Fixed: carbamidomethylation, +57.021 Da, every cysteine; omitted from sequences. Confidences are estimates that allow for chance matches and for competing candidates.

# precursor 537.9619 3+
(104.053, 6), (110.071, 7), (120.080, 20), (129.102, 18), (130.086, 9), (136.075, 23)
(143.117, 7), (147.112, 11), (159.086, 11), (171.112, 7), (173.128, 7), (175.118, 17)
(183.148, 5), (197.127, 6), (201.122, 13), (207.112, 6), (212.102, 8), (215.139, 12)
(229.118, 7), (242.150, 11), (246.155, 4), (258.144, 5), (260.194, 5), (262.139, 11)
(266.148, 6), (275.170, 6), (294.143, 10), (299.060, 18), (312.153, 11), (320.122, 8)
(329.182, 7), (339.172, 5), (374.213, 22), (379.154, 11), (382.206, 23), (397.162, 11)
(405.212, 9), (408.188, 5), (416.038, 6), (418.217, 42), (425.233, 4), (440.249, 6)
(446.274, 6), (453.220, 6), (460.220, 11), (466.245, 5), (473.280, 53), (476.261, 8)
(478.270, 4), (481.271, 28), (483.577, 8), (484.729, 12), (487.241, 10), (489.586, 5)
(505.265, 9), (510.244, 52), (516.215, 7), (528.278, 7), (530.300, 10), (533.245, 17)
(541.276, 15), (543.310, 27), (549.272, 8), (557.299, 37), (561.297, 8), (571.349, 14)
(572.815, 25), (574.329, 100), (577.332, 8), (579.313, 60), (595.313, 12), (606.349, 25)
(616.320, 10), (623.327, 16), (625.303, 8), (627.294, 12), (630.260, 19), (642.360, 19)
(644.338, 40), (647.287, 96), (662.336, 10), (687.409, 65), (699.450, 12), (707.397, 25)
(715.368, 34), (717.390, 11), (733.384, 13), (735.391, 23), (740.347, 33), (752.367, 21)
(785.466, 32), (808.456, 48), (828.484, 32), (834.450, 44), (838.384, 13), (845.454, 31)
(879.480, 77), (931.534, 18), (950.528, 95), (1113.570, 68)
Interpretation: QTVAVYAATKGFLDK
ID confidence: 99%
Calculated mass: 1610.8668 Da | Mass error: -1.8 ppm | Bond coverage: 8 of 14 | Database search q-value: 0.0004 | Protein match: ATP synthase subunit alpha (PPAR00522_LOCUS16928, A0A7S0V9Y1) | Location: 497-511 | Precursor neutral mass: 1610.864 Da
Annotated peaks: immonium F 120.080; y1-H2O 129.102; y1-NH3 130.086; immonium Y 136.075; y1 147.112; b2-H2O 212.102; y2 262.139; b3-NH3 312.153; b3 329.182; b4-H2O 382.206; int. AVYA 405.212; y8++ 440.249; int. KGFL 446.274; b5-H2O 481.271; y4-NH3 505.265; y10++ 557.299; y5-H2O 561.297; y5 579.313; y12++ 642.360; b6-H2O 644.338; b7-H2O 715.368; b7 733.384; y7 808.456; y9 950.528
Further peaks fit a co-eluting peptide: HMQIIETINDGWR, 3+, precursor 538.27. Ions: y1 175.118; b3 397.162; y3 418.217; y4 533.245; b5 623.327; y5 647.287

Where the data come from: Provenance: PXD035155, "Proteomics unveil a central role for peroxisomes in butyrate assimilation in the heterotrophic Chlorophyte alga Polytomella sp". Species of origin: Polytomella sp. SAG 198.80. Sample conditions: strain: SAG 198.80; material: cells; medium: HBP medium with butyrate (1 gC/L); time: exponential growth phase. Protein cleavage by trypsin. The spectra were recorded on Q Exactive HF.